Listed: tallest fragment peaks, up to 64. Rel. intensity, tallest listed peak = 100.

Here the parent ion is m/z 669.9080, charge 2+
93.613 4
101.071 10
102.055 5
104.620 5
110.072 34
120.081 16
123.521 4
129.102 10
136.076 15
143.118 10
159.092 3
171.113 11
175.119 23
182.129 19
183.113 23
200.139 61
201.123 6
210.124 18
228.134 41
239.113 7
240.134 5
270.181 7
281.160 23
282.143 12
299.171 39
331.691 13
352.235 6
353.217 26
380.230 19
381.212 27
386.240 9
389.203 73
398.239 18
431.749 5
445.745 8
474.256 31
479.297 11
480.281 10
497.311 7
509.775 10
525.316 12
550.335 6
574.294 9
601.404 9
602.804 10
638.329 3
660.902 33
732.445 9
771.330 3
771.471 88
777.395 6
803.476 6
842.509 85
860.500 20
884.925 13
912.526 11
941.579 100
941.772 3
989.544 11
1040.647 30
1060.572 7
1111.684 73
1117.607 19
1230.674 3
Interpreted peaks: 175.119: y1, 771.471: y7, 386.240: y7++, 842.509: y8, 941.579: y9, 1040.647: y10, 1111.684: y11, 228.134: b2, 299.171: b3, 398.239: b4, 497.311: b5, 210.124: b2-H2O, 281.160: b3-H2O, 282.143: b3-NH3, 380.230: b4-H2O, 381.212: b4-NH3, 479.297: b5-H2O, 480.281: b5-NH3, 550.335: b6-H2O, 101.071: a1, 200.139: a2, 660.902: parent-H2O++, 143.118: internal-VA-CO, 171.113: internal-VA, 270.181: internal-VAV
Shortlist:
  QVAVVAPTTLLAR (0.99)
Mods: none
Matched intensity: 62%
Cleavages seen: 6 of 12
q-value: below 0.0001
Protein: Transcription-repair-coupling factor (mfd, A1B8N3)
Position in protein: 654-666
Probably mixed in: RPVTAHDLGAEGAMTVLLR, 3+, precursor 669.70. Ions: 525.316: b5, 601.404: y5, 732.445: y6, 803.476: y7, 860.500: y8, 989.544: y9, 1117.607: y11

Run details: Sample organism: Paracoccus denitrificans SD1. Experimental condition: material: cells. Digestion of the proteins employed trypsin. The peptide ions were fragmented by HCD; the mass spectrometer was Orbitrap Exploris 480.